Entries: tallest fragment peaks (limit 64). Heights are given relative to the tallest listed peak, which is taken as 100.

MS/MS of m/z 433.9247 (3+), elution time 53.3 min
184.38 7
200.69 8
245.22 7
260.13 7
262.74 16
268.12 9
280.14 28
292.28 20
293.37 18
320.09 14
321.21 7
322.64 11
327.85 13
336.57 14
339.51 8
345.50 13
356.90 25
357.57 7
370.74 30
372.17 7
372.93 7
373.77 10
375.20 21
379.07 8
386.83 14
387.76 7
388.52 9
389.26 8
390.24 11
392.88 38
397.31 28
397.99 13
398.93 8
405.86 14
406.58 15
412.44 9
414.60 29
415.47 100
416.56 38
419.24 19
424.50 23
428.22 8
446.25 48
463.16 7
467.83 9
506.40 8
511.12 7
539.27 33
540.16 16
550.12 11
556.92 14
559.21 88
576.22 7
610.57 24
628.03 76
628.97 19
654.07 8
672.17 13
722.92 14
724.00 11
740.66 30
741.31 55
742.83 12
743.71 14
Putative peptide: SLNIEAIIADIK (99%)
Calculated mass: 1298.7446 Da
Precursor error: +5.9 ppm
Bonds covered: 6 of 11
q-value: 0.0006
Protein: Large ribosomal subunit protein bL12 (rplL, A0A2T5IJF2)
Location: 2-13
Stretches of unproven order: S1-E5, I11-K12
Fragment ions: 260.13 y2, 336.57 y6(2+), 372.17 y7(2+), 375.20 y3, 446.25 y4, 463.16 b9(2+), 539.27 b5-H2O, 559.21 y5, 628.03 b6, 628.97 b6 isotope, 672.17 y6, 741.31 b7

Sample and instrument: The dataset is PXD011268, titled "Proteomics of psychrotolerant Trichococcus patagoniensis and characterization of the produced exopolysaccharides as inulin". Species: Trichococcus patagoniensis. Sample details: strain: DSM 18806T; material: cells; treatment: growth at 0 °C; extract: French press lysate, in-gel tryptic digest; fraction: gel slice d. The digest was prepared with trypsin. These are CID spectra acquired on LTQ Orbitrap. Fragment masses are of low resolution, good to about 0.5 m/z.